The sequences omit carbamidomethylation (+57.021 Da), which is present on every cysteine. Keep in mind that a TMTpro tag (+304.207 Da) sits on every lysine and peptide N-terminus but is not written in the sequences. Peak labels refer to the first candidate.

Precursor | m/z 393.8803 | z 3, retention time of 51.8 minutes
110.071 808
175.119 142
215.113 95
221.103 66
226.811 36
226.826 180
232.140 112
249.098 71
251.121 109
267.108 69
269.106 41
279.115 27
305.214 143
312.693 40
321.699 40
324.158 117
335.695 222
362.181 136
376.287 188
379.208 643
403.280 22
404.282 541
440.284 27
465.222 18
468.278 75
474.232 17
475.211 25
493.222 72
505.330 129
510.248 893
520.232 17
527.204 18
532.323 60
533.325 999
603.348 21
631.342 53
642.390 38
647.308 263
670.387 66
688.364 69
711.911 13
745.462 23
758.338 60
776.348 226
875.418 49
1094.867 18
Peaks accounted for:
  175.119 y1 +R
  232.140 y2 +G
  379.208 y3 +F
  510.248 y4 +M
  647.308 y5 +H
  324.158 y5++
  776.348 y6 +E
  404.282 b1 +V
  533.325 b2 +E
  670.387 b3 +H
  335.695 b3++
  215.113 y2-NH3
  362.181 y3-NH3
  493.222 y4-NH3
  758.338 y6-H2O
  376.287 a1
  505.330 a2
  642.390 a3
  249.098 internal EH-H2O
  251.121 internal MF-CO
  267.108 internal EH
  269.106 internal HM
  279.115 internal MF
  110.071 imm. H
  305.214 tag ion
Candidates, best first:
#1 VEHMFGR [very high]
Formula: C46[13C]7H83N13[15N]2O13S
Cleavages seen: 6 of 6
From protein: Cell wall surface anchor family protein (Bd1334, Q6MNC5)
Precursor neutral mass: 1178.619 Da
Residues the ladder does not order: none

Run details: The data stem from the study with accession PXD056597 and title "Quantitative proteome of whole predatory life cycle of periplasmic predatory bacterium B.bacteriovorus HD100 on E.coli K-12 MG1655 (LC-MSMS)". The sample under study is from Bdellovibrio bacteriovorus HD100. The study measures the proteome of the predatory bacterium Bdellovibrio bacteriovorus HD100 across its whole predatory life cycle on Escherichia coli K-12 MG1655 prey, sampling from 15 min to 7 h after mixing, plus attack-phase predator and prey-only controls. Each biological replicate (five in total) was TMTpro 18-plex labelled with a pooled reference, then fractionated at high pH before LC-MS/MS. Experimental condition: strain: HD100 and K-12 MG1655; material: cell pellet; genotype: wild type; medium: Ca/HEPES buffer. Protease used: trypsin. Instrument for these spectra: Orbitrap Fusion Lumos.